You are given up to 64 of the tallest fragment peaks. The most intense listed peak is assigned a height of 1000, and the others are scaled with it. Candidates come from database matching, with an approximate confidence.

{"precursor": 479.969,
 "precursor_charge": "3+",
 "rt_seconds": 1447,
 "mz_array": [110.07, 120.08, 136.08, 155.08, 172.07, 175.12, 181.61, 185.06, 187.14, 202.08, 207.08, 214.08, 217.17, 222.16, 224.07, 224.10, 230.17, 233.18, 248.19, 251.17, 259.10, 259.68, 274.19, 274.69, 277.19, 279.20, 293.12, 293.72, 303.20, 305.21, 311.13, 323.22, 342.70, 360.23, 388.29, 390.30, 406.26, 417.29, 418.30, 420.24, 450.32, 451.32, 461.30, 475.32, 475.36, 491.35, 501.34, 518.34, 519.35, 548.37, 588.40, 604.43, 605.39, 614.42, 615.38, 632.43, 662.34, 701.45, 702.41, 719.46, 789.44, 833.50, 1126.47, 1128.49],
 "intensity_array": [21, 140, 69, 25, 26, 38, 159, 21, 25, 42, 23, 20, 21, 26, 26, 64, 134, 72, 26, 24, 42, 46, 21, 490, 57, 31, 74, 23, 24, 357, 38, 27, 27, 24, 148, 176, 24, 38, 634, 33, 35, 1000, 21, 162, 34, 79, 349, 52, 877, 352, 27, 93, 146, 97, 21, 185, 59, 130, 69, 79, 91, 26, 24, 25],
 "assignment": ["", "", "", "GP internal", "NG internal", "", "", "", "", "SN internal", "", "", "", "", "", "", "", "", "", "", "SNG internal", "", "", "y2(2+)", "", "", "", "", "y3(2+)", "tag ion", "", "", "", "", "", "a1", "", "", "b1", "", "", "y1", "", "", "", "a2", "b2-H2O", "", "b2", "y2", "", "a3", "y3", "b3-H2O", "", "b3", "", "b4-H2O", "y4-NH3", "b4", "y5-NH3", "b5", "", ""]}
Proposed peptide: (tmtpro)-LTISNGPK(tmtpro), probability 0.99
Mods: a TMTpro tag on the N-terminus and a TMTpro tag on K8
Monoisotopic mass: 1436.8848 Da
Bond coverage: 7 of 7
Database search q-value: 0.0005
From protein: Ubiquitin carboxyl-terminal hydrolase 10 (USP10, Q14694)
Protein positions: 553-560
Protein's organism: Homo sapiens
Observed mass: 1436.885 Da
Residues the ladder does not order: none

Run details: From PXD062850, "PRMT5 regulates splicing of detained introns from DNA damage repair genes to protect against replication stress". The sample analysed here came from Homo sapiens. Conditions of this sample: material: Merkel cell carcinoma cells. Proteins were proteolysed with trypsin. Setup: Orbitrap Eclipse, HCD.